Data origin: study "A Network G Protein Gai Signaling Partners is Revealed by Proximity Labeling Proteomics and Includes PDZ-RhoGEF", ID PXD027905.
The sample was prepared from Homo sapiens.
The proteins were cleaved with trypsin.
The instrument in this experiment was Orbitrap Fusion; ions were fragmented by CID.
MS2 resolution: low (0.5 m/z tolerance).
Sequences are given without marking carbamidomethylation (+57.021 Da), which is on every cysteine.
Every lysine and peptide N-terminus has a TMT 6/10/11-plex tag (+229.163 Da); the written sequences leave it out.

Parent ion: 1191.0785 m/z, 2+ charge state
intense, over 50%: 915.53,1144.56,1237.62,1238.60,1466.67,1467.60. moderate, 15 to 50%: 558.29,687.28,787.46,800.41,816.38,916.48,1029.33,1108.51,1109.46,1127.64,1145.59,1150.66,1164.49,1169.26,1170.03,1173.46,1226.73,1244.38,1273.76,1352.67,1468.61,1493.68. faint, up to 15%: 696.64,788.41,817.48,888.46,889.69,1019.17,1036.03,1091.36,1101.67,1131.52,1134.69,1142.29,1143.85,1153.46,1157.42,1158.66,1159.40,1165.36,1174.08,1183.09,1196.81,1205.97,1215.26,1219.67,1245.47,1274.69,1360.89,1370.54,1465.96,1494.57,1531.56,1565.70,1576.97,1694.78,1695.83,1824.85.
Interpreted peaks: 558.29 [b4] | 687.28 [b5] | 787.46 [y7] | 816.38 [b6] | 817.48 [b6 13C] | 888.46 [y8] | 915.53 [b7] | 916.48 [b7 13C] | 1108.51 [y10] | 1109.46 [y10 13C] | 1127.64 [b9-NH3] | 1144.56 [b9] | 1145.59 [b9 13C] | 1237.62 [y11] | 1238.60 [y11 13C] | 1352.67 [y12] | 1466.67 [y13] | 1467.60 [y13 13C] | 1493.68 [b12] | 1494.57 [b12 13C] | 1565.70 [y14] | 1694.78 [y15] | 1695.83 [y15 13C]
Assignment: GASLEEVNDEGYTPLMEAAR
Confidence: fairly high
Chemical formula: C98[13C]4H162N25[15N]O37S; Calculated mass: 2380.1419 Da; Precursor error: +0.2 ppm; Backbone bonds with an ion: 9 of 19; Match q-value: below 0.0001; Protein match: Ankyrin repeat domain-containing protein 17 (ANKRD17, O75179); Order taken from the database: G1-L4, G11-Y12, P14-R20